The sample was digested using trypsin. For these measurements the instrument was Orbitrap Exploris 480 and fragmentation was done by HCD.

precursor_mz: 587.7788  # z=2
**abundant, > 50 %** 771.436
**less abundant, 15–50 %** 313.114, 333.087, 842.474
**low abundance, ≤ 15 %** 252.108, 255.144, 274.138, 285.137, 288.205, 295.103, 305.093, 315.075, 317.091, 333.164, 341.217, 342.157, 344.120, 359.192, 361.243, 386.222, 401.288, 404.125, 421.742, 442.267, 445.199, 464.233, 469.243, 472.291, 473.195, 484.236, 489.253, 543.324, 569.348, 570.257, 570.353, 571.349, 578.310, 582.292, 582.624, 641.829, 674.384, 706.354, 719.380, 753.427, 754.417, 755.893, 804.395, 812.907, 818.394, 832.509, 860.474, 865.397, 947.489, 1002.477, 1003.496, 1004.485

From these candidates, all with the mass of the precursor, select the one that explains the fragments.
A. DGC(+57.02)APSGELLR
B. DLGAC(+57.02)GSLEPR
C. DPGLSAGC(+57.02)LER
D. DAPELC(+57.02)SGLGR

Candidate A: DGC(+57.02)APSGELLR. Series b and y, matched ions: 9 for A, 1 for B, 0 for C and 0 for D.

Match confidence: 99%
Matched peaks: 288.205 -> y2, 401.288 -> y3, 674.384 -> y6, 771.436 -> y7, 386.222 -> y7^2, 842.474 -> y8, 421.742 -> y8^2, 333.087 -> b3, 404.125 -> b4, 753.427 -> y7-18, 754.417 -> y7-17, 315.075 -> b3-18, 305.093 -> a3